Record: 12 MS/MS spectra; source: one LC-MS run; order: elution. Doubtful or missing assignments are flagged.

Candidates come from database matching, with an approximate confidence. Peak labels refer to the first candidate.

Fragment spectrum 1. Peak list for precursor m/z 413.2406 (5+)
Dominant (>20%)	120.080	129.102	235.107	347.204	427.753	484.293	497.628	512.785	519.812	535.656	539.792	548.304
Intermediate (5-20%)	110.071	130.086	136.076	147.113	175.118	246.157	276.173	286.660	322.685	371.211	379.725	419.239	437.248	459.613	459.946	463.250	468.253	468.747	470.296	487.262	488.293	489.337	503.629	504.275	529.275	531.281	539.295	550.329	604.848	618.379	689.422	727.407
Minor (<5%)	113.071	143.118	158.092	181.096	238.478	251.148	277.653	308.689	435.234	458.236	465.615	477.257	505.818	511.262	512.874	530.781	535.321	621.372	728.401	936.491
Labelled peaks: nothing assigned
Top hit: no confident match
Measured neutral mass: 2061.167 Da

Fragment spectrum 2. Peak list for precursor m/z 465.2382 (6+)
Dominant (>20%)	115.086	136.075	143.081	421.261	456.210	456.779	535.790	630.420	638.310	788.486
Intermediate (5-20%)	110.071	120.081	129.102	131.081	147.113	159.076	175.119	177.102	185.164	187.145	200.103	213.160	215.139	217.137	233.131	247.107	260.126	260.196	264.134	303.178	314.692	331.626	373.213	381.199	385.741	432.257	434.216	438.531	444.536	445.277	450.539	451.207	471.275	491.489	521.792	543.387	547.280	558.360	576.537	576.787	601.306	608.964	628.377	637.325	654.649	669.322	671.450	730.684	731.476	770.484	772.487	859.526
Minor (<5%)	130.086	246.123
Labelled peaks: nothing assigned
Top hit: none found
Measured neutral mass: 2785.386 Da

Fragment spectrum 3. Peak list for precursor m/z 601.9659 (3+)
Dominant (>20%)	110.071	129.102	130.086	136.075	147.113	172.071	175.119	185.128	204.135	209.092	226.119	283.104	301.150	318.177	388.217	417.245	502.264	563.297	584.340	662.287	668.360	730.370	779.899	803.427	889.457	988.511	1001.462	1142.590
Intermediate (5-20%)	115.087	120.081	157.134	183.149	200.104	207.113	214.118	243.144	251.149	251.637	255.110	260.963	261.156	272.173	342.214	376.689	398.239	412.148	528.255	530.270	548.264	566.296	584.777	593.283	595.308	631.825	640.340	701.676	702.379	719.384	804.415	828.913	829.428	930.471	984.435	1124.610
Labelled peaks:
147.113	y1
204.135	y2
388.217	y4
502.264	y5
251.637	y5^2
702.379	y7
803.427	y8
1142.590	y11
640.340	y12^2
283.104	b3
412.148	b4
662.287	b6
1001.462	b9
129.102	y1-H2O
130.086	y1-NH3
1124.610	y11-H2O
563.297	y11-NH3^2
631.825	y12-NH3^2
984.435	b9-NH3
593.283	b11-H2O^2
255.110	a3
110.071	imm(H)
Top hit: D[Dehydrated]GQELHPLETTVNPSGK
Est. probability: 0.70
Not ruled out: DGQE[Dehydrated]LHPLETTVNPSGK (confidence 0.20)
Same sequence; the site is what is uncertain.
Measured neutral mass: 1802.876 Da

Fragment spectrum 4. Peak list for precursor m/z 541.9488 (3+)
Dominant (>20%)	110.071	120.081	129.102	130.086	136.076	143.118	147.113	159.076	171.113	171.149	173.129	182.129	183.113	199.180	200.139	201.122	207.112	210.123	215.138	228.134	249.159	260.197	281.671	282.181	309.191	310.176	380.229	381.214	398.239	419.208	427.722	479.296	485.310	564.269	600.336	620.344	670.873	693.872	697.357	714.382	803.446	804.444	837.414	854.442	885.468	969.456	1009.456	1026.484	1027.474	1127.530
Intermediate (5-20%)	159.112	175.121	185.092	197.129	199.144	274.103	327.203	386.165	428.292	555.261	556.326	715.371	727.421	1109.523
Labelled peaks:
147.113	y1
260.197	y2
428.292	y4
485.310	y5
600.336	y6
714.382	y7
854.442	y9
427.722	y9^2
969.456	y10
1026.484	y11
1127.530	y12
564.269	y12^2
228.134	b2
327.203	b3
398.239	b4
129.102	y1-H2O
130.086	y1-NH3
697.357	y7-NH3
837.414	y9-NH3
419.208	y9-NH3^2
1009.456	y11-NH3
1109.523	y12-H2O
555.261	y12-H2O^2
210.123	b2-H2O
309.191	b3-H2O
310.176	b3-NH3
380.229	b4-H2O
381.214	b4-NH3
479.296	b5-H2O
200.139	a2
143.118	internal VA-CO
159.076	internal TG
171.113	internal VA
171.149	internal VV-CO
173.129	internal VT-CO
183.113	internal VT-H2O
199.144	internal VV
201.122	internal VT
274.103	internal TGD
282.181	internal PAL
Top hit: QVVAVTGDGT[Dehydrated]NDGPALK
Est. probability: 0.85
Mods: dehydration on T10
Backbone bonds with an ion: 13 of 16
Measured neutral mass: 1622.825 Da

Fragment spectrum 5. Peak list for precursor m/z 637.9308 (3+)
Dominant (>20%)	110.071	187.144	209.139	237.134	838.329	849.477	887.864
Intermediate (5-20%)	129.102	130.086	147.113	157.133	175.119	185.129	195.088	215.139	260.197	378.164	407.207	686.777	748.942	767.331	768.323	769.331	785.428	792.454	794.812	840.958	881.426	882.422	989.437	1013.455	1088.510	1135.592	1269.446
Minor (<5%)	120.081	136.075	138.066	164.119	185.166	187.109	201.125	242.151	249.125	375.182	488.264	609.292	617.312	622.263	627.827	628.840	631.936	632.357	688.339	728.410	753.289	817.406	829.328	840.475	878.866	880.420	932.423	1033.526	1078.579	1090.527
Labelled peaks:
175.119	y1
407.207	y3
686.777	y11^2
794.812	y13^2
838.329	y14^2
887.864	y15^2
237.134	b2
753.289	b13^2
829.328	y14-H2O^2
878.866	y15-H2O^2
209.139	a2
187.109	internal VS
110.071	imm(H)
Top hit: HVSSEEMMRECADMTR
Est. probability: 0.90
Mods: none
Backbone bonds with an ion: 6 of 15
Measured neutral mass: 1910.771 Da

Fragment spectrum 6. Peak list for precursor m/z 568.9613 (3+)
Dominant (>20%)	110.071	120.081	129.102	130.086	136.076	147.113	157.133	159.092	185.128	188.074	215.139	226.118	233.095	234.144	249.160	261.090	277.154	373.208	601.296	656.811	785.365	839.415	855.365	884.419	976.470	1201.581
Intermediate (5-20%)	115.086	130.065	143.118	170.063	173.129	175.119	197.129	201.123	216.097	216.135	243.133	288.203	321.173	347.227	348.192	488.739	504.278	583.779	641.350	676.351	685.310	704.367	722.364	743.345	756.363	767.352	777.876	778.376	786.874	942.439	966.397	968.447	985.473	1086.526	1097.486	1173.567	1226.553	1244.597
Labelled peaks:
147.113	y1
373.208	y3
785.365	y7
985.473	y9
1086.526	y10
1173.567	y11
1244.597	y12
277.154	b2
348.192	b3
129.102	y1-H2O
130.086	y1-NH3
130.065	y2-NH3^2
767.352	y7-H2O
968.447	y9-NH3
249.160	a2
136.076	imm(Y)
Top hit: YIAIASTTVET[Dehydrated]AEPEK
Est. probability: 0.50
Not ruled out: YIAIASTTVETAE[Dehydrated]PEK (confidence 0.20); YIAIASTTVE[Dehydrated]TAEPEK (confidence 0.20)
Same sequence; the site is what is uncertain.
Measured neutral mass: 1703.862 Da

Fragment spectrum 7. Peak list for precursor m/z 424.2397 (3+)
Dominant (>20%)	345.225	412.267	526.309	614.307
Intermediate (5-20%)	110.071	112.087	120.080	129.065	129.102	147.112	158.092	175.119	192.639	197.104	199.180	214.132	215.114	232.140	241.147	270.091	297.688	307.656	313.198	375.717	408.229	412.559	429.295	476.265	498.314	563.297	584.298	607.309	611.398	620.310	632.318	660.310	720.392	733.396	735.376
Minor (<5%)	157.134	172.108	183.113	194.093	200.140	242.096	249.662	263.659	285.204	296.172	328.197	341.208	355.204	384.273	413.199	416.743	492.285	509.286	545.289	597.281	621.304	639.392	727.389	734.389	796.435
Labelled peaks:
175.119	y1
232.140	y2
345.225	y3
476.265	y4
563.297	y5
632.318	y6
214.132	b2
313.198	b3
412.267	b4
526.309	b5
263.659	b5^2
639.392	b6
158.092	y1-NH3
215.114	y2-NH3
328.197	y3-NH3
545.289	y5-H2O
614.307	y6-H2O
307.656	y6-H2O^2
727.389	y7-H2O
197.104	b2-NH3
296.172	b3-NH3
509.286	b5-NH3
285.204	a3
384.273	a4
498.314	a5
611.398	a6
183.113	internal IS[Dehydrated]
112.087	imm(R-NH3)
Top hit: GRVVNIS[Dehydrated]SMLGR
Est. probability: 0.80
Not ruled out: GRVVNISS[Dehydrated]MLGR (confidence 0.10)
Same sequence; the site is what is uncertain.
Measured neutral mass: 1269.697 Da

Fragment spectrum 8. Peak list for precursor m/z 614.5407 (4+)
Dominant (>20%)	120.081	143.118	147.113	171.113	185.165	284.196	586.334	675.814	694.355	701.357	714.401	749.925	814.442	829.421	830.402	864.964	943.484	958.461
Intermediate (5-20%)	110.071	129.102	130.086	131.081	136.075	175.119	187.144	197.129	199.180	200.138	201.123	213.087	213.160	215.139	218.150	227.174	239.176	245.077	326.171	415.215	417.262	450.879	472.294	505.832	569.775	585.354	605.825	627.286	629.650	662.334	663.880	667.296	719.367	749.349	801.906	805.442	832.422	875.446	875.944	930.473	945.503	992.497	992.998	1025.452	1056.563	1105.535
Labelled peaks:
147.113	y1
218.150	y2
1025.452	y9
569.775	y10^2
627.286	y11^2
675.814	y12^2
450.879	y12^3
749.349	y13^2
417.262	b3
585.354	b5
714.401	b6
829.421	b7
415.215	b7^2
958.461	b8
1105.535	b9
129.102	y1-H2O
130.086	y1-NH3
200.138	y2-H2O
201.123	y2-NH3
667.296	y12-NH3^2
930.473	a8
326.171	internal PDL
110.071	imm(H)
120.081	imm(F)
Top hit: LRFPAEDEFPDLSSHNNHMAK
Est. probability: 0.80
Measured neutral mass: 2454.134 Da

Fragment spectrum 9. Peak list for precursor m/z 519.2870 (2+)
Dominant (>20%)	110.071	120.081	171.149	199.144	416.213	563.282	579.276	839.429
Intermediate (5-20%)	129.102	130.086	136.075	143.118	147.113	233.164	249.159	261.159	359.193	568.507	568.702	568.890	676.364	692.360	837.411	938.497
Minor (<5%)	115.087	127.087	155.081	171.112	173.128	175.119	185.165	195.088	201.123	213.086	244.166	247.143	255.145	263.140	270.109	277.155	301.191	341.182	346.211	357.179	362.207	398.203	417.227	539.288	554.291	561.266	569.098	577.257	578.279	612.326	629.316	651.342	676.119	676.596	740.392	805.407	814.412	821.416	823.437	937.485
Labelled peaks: nothing assigned
Top hit: not identified
Measured neutral mass: 1036.559 Da

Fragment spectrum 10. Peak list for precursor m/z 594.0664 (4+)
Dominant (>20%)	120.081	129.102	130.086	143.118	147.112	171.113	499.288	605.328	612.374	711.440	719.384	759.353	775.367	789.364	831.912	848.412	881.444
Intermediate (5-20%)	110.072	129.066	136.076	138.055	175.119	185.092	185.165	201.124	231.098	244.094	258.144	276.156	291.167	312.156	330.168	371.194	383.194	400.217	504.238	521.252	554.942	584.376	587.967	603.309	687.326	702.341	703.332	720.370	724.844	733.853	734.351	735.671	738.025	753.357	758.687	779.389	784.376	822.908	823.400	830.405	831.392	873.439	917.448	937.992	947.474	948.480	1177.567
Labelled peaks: nothing assigned
Top hit: unidentified
Measured neutral mass: 2372.236 Da

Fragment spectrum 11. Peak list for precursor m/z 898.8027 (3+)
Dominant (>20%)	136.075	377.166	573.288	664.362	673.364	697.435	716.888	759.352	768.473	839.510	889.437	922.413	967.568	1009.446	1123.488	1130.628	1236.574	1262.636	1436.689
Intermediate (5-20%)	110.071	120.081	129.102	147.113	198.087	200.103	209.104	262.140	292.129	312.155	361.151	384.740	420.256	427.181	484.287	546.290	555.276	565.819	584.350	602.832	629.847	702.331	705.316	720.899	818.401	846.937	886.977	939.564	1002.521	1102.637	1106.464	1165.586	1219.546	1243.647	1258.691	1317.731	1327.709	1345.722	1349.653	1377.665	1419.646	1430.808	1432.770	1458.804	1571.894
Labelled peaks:
147.113	y1
262.140	y2
377.166	y3
573.288	y5
702.331	y6
759.352	y7
922.413	y8
1009.446	y9
1123.488	y10
1236.574	y11
1349.653	y12
1436.689	y13
584.350	b5
697.435	b6
768.473	b7
384.740	b7^2
839.510	b8
420.256	b8^2
967.568	b9
484.287	b9^2
1130.628	b10
565.819	b10^2
1258.691	b11
629.847	b11^2
1345.722	b12
673.364	b12^2
1458.804	b13
1571.894	b14
129.102	y1-H2O
555.276	y5-H2O
1106.464	y10-NH3
1219.546	y11-NH3
1327.709	b12-H2O
664.362	b12-H2O^2
720.899	b13-H2O^2
1102.637	a10
1317.731	a12
1430.808	a13
200.103	internal AQ
292.129	internal QY
312.155	internal PVD
427.181	internal PVDD
136.075	imm(Y)
Top hit: TRINVLAAQYQSLLNSYGEPVDDK
Est. probability: 0.90
Mods: none
Backbone bonds with an ion: 18 of 23
Measured neutral mass: 2693.386 Da

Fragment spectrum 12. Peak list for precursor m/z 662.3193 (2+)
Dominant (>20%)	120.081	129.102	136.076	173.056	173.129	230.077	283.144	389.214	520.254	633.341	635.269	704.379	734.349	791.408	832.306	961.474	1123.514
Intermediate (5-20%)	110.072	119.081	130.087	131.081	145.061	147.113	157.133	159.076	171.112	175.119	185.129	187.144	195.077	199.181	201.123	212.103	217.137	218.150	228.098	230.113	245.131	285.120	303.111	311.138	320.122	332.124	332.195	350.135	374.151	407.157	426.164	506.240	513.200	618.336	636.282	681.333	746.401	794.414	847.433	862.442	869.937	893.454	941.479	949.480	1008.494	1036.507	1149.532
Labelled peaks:
175.119	y1
618.336	y5
746.401	y6
893.454	y7
1008.494	y8
1123.514	y9
201.123	b2
1149.532	b10
173.129	a2
120.081	imm(F)
Top hit: SLDDFQAW[Oxidation]LGR
Est. probability: 0.70
Measured neutral mass: 1322.624 Da

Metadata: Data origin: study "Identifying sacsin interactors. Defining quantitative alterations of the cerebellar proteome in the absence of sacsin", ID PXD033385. Organisms in this study: Homo sapiens and Mus musculus. Sample details: strain: C57BL/6; material: cerebellum; genotype: wild type; extract: whole tissue lysate (8 M urea); method: Orbitrap Exploris 480. Protease for the digest: trypsin. MS2 fragmentation method: HCD.